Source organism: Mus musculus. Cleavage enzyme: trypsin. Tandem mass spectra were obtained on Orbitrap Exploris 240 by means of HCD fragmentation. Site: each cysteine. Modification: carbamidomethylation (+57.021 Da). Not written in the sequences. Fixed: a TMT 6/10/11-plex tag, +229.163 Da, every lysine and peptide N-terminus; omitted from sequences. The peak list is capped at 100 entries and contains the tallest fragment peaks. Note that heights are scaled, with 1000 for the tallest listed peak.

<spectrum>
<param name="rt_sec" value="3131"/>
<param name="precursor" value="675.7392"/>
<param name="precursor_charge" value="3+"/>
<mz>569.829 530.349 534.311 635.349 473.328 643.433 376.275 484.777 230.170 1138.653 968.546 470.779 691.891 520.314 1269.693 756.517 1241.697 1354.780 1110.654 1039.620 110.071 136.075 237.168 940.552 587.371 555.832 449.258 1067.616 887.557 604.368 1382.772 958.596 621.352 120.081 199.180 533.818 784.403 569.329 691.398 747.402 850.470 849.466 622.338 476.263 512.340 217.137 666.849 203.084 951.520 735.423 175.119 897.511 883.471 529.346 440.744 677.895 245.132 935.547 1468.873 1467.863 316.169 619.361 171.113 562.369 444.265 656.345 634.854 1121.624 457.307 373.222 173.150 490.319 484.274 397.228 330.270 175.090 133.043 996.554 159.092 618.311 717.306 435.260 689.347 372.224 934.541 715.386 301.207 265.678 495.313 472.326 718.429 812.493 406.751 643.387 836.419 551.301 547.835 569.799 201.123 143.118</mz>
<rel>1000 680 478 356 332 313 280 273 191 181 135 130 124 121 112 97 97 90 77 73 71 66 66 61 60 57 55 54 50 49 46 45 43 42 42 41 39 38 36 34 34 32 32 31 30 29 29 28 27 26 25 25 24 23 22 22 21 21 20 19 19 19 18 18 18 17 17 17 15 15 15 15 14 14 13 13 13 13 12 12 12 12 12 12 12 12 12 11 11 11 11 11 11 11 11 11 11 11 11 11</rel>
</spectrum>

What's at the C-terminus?
The residue is lysine (K).

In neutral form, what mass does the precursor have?
2024.196 Da, found by subtracting 1.00728 from the m/z and multiplying the difference by 3.

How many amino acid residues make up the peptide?
A total of 17 residues.

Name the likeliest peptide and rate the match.
ARPTGGAGAVAMLIGPK [firm, 99%]

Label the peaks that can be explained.
376.28 is y1; 473.33 is y2; 237.17 is y2^2; 530.35 is y3; 265.68 is y3^2; 643.43 is y4; 756.52 is y5; 887.56 is y6; 958.60 is y7; 301.21 is b1; 457.31 is b2; 897.51 is b8; 449.26 is b8^2; 968.55 is b9; 484.78 is b9^2; 1067.62 is b10; 534.31 is b10^2; 1138.65 is b11; 569.83 is b11^2; 1269.69 is b12; 635.35 is b12^2; 1382.77 is b13; 691.89 is b13^2; 512.34 is y3-H2O; 440.74 is b8-NH3^2; 951.52 is b9-NH3; 476.26 is b9-NH3^2; 1121.62 is b11-NH3; 940.55 is a9; 1039.62 is a10; 1110.65 is a11; 1241.70 is a12; 1354.78 is a13; 143.12 is int(AV-CO); 171.11 is int(AV); 175.09 is int(AM-CO); 203.08 is int(AM); 217.14 is int(ML-CO); 245.13 is int(ML); 316.17 is int(AML); 230.17 is whole tag

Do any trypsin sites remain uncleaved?
Missed cleavages: none.